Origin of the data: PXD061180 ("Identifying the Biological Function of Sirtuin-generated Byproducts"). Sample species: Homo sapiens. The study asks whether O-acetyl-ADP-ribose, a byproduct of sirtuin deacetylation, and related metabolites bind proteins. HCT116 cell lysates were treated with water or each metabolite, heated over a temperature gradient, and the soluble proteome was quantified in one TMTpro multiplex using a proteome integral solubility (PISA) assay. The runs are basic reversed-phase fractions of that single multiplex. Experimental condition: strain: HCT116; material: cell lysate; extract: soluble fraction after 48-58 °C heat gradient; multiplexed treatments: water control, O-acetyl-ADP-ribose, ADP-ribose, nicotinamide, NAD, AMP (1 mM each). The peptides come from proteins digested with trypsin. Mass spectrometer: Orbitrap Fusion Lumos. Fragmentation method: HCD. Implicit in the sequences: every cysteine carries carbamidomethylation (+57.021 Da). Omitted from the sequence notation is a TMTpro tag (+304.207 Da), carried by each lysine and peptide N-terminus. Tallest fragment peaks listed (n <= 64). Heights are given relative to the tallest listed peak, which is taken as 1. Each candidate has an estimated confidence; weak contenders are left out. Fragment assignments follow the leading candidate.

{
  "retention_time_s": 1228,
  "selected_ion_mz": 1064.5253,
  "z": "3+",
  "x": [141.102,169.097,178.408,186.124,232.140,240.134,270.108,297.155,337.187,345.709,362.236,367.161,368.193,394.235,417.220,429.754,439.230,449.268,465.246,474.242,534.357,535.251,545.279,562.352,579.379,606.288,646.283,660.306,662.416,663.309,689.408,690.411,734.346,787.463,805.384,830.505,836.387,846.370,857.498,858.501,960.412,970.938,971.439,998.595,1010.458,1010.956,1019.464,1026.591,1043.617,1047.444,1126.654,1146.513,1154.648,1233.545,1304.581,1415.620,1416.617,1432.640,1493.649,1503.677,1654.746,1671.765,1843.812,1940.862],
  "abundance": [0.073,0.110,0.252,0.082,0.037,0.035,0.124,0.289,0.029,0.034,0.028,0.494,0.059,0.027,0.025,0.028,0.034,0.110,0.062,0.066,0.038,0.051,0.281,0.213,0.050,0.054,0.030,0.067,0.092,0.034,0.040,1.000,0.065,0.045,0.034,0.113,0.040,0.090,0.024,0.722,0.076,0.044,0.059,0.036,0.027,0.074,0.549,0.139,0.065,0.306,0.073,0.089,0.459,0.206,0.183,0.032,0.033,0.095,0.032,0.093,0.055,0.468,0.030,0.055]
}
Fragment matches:
mz,ion
141.10,internal PA-CO
169.10,internal PA
232.14,y2
240.13,internal APA
270.11,internal PGD
297.16,internal QPA
337.19,internal PAPA
362.24,b1
367.16,internal PPGD
368.19,internal APAQ
417.22,y5
439.23,internal PAAQA
449.27,b2
465.25,internal PAPAQ
474.24,y6
534.36,a3
535.25,internal PPGDPA
545.28,y7
562.35,b3
660.31,y8
662.42,a4
690.41,b4
787.46,b5
830.51,a6
836.39,y19^2
846.37,y10
858.50,b6
960.41,y11
970.94,y22^2
971.44,y22^2 iso1
998.60,a8
1010.46,y23-H2O^2
1010.96,y23-NH3^2
1019.46,y23^2
1026.59,b8
1047.44,y12
1126.65,a9
1146.51,y13
1154.65,b9
1233.55,y14
1304.58,y15
1415.62,y16-NH3
1416.62,y16-NH3 iso1
1432.64,y16
1503.68,y17
1654.75,y19-NH3
1671.77,y19
1843.81,y21
1940.86,y22
Suggested sequence: GSLQPAPAQPPGDPAAQASVSNGEDAGGGAGR
P(correct): 0.99
Molecular formula: C126[13C]7H212N40[15N]2O49 | Share of listed intensity explained: 90% | Bonds covered: 24 of 31 | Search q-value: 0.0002 | From protein: Ubiquitin domain-containing protein UBFD1 (UBFD1, O14562) | Location: 52-83 | Protein's organism: Homo sapiens